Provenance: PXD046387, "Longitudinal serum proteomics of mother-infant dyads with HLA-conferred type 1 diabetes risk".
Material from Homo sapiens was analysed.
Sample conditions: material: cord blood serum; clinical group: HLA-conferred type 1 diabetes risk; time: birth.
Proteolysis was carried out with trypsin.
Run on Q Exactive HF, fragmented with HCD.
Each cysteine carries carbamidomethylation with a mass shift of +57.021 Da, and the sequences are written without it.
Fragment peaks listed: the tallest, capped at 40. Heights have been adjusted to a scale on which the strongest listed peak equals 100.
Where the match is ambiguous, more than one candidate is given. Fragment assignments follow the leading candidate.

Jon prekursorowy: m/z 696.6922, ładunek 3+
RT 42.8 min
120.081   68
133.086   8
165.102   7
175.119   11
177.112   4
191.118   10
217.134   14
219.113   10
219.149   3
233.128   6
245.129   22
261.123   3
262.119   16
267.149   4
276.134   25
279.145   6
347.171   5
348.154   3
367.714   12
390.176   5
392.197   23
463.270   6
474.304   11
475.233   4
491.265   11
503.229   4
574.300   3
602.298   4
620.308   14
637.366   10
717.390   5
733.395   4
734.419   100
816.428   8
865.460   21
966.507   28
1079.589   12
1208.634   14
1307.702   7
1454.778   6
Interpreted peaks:
175.12  y1
474.30  y4
637.37  y5
734.42  y6
367.71  y6++
865.46  y7
966.51  y8
1079.59  y9
1208.63  y10
1307.70  y11
1454.78  y12
262.12  b2
390.18  b3
717.39  y6-NH3
217.13  int. PF-CO
233.13  int. PY-CO
245.13  int. PF
261.12  int. PY
276.13  int. FQ
348.15  int. PYS
392.20  int. PFF
491.27  int. PFFV
620.31  int. PFFVE
733.40  int. PFFVEL
120.08  Imm-F
Plausible peptides:
1) [Carbamyl]-AFQPFFVELTMPYSVIR (0.75)
Neutral mass: 2087.055 Da